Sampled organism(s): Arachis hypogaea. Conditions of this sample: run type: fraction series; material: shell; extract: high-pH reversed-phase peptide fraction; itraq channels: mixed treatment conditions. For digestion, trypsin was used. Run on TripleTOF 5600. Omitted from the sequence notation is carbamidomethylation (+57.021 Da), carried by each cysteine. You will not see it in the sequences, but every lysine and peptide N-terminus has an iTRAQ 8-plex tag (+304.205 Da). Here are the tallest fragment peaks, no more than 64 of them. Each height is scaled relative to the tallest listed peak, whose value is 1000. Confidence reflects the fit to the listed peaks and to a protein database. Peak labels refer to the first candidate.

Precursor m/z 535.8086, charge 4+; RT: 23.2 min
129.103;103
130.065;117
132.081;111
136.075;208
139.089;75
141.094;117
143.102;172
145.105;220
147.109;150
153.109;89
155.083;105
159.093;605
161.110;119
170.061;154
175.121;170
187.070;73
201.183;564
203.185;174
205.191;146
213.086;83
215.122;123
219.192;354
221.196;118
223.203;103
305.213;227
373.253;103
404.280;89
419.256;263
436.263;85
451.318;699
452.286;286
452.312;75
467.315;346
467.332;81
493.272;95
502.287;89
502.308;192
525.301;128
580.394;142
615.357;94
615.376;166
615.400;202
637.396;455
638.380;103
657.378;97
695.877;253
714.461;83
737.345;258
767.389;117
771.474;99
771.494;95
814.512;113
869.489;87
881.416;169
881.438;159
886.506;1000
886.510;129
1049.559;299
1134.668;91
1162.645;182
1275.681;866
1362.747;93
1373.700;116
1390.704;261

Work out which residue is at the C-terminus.
That is lysine (K).

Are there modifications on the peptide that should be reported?
Negative.

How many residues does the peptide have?
Peptide length = 12 residues.

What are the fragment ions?
y1+ +K = 451.318, y2+ +W = 637.396, b1+ +N = 419.256, b4+ +VRP = 771.474, b5+ +D = 886.506, b6+ +Y = 1049.559, b7+ +L = 1162.645, b9++ +NN = 695.877, b5-NH3+ = 869.489, b9-NH3+ = 1373.700, immonium Y = 136.075, immonium W = 159.093, whole tag = 305.213

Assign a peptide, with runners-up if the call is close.
* NVRPDYLNNIWK: very high

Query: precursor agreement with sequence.
Theoretical m/z 535.8085; mass error +0.1 ppm.